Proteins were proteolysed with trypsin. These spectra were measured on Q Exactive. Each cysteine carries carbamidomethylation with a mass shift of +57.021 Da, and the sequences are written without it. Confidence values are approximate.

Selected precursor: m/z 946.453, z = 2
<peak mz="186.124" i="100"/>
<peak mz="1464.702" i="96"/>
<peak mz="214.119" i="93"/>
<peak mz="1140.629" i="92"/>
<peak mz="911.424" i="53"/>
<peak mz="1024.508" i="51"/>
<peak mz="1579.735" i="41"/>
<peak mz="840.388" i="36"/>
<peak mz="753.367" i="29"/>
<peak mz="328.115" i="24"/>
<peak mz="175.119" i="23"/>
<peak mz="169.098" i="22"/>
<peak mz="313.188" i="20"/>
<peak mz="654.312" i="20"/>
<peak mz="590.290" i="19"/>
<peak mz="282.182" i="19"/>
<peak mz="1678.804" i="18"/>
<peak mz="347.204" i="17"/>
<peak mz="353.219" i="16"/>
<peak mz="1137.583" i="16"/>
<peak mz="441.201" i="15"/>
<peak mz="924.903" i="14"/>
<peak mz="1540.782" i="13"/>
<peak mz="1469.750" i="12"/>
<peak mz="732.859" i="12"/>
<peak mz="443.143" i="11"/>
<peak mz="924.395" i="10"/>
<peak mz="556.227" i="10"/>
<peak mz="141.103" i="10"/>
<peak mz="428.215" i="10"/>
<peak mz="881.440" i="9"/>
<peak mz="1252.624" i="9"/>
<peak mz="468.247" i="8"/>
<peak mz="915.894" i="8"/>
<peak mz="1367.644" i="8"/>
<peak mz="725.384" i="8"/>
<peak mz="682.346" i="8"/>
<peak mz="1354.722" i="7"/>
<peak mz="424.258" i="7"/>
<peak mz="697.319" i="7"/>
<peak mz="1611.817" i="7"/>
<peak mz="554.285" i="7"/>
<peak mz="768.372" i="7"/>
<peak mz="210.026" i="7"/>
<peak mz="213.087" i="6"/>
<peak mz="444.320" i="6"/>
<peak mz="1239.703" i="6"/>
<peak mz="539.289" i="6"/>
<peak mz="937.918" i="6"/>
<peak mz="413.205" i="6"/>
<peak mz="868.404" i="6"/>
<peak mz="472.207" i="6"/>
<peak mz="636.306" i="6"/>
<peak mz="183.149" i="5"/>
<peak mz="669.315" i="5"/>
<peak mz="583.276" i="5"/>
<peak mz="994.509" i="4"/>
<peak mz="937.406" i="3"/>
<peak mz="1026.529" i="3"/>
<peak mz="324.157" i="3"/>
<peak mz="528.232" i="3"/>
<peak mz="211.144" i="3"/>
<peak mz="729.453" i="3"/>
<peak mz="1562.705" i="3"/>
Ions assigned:
y1 +R: 175.119
y3 +TA: 347.204
y6 +GAD: 590.290
y8 +SY: 840.388
y9 +A: 911.424
y10 +I: 1024.508
y11 +I: 1137.583
y12 +D: 1252.624
y13 +D: 1367.644
y14 +P: 1464.702
y14 2+: 732.859
y15 +D: 1579.735
y16 +V: 1678.804
b2 +NV: 214.119
b3 +V: 313.188
b4 +D: 428.215
b8: 868.404
y15-NH3: 1562.705
a2: 186.124
int. DP: 213.087
int. DPD: 328.115
int. PDDI: 441.201
int. DPDD: 443.143
int. PDDII: 554.285
Suggested sequence: NVVDPDDIIASYGADTAR (prob. 99%)
PTMs: none | Molecular formula: C80H126N22O31 | Calculated mass: 1890.8959 Da | Cleavages seen: 12 of 17